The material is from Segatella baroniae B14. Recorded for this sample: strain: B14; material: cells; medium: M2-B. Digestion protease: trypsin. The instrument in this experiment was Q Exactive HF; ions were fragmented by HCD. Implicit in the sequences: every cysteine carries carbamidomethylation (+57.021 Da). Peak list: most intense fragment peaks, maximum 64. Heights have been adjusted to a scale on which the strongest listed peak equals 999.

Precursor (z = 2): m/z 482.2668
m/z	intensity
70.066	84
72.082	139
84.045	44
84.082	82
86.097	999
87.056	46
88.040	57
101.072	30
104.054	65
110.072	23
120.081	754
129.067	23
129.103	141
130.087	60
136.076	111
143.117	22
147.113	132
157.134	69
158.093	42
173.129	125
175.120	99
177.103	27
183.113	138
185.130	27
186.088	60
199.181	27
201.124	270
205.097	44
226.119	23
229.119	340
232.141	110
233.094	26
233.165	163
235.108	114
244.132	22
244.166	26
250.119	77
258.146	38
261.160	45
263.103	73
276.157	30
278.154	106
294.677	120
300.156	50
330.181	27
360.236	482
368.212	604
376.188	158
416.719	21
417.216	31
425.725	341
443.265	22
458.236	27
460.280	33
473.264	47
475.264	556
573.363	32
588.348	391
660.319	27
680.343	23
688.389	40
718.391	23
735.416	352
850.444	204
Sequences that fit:
#1 LDFLDKGR	0.99
Modified residues: none; Monoisotopic mass: 962.5185 Da; Precursor mass error: +0.5 ppm; Matched intensity: 76%; Backbone bonds with an ion: 7 of 7; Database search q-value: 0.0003; Protein's organism: Segatella baroniae; Neutral mass: 962.519 Da
Identified fragments:
70.066	84	?
72.082	139	?
84.045	44	?
84.082	82	imm K-NH3
86.097	999	imm L/I
87.056	46	?
88.040	57	imm D
101.072	30	?
104.054	65	?
110.072	23	?
120.081	754	imm F
129.067	23	?
129.103	141	?
130.087	60	?
136.076	111	?
143.117	22	?
147.113	132	?
157.134	69	?
158.093	42	y1-NH3
173.129	125	?
175.120	99	y1
177.103	27	?
183.113	138	?
185.130	27	?
186.088	60	?
199.181	27	?
201.124	270	a2
205.097	44	?
226.119	23	?
229.119	340	b2
232.141	110	y2
233.094	26	?
233.165	163	internal-FL-CO
235.108	114	internal-DF-CO
244.132	22	internal-DK
244.166	26	?
250.119	77	?
258.146	38	?
261.160	45	internal-FL
263.103	73	internal-DF
276.157	30	?
278.154	106	?
294.677	120	y5++
300.156	50	?
330.181	27	?
360.236	482	y3
368.212	604	y6++
376.188	158	b3
416.719	21	y7-H2O++
417.216	31	y7-NH3++
425.725	341	y7++
443.265	22	?
458.236	27	y4-NH3
460.280	33	?
473.264	47	p-H2O++
475.264	556	y4
573.363	32	?
588.348	391	y5
660.319	27	?
680.343	23	?
688.389	40	?
718.391	23	y6-NH3
735.416	352	y6
850.444	204	y7